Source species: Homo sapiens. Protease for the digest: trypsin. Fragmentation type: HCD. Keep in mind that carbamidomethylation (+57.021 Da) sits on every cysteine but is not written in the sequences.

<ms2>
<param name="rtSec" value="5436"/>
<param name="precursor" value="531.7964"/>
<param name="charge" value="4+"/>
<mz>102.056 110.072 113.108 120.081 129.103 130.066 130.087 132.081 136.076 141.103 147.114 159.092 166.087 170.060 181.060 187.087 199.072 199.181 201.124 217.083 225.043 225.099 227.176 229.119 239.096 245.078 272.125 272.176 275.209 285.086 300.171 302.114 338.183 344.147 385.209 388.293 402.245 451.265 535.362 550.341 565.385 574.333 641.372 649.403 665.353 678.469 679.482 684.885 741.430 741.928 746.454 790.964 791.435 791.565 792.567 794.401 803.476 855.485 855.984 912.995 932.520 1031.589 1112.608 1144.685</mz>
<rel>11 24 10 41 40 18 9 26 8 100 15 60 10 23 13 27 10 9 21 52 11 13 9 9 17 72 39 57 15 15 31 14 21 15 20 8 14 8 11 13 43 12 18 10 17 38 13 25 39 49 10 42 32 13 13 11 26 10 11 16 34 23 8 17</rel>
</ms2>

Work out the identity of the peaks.
y1 +K 147.11; y2 +K 275.21; y3 +L 388.29; y4 +F 535.36; y5 +N 649.40; y6 +P 746.45; y7 +G 803.48; y7++ 402.25; y8 +E 932.52; y9 +V 1031.59; y10 +L 1144.69; y11++ +H 641.37; y12++ +S 684.89; y13++ +L 741.43; y14++ +V 790.96; y15++ +E 855.49; y16++ +D 913.00; b2 +LW 300.17; y1-H2O 129.10; y1-NH3 130.09; a2 272.18; internal-LSH 338.18; internal-DEV 344.15; internal-LSHL 451.27; imm(E) 102.06; imm(H) 110.07; imm(F) 120.08; imm(W) 159.09; y13++ iso1 741.93; y15++ iso1 855.98

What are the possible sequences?
  LWDEVLSHLVEGPNFLKK: 0.98

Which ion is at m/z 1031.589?
m/z 1031.589 = y9; the last 9 residues (VEGPNFLKK), charge 1+.

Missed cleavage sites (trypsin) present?
1, namely after K17.

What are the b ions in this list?
b2.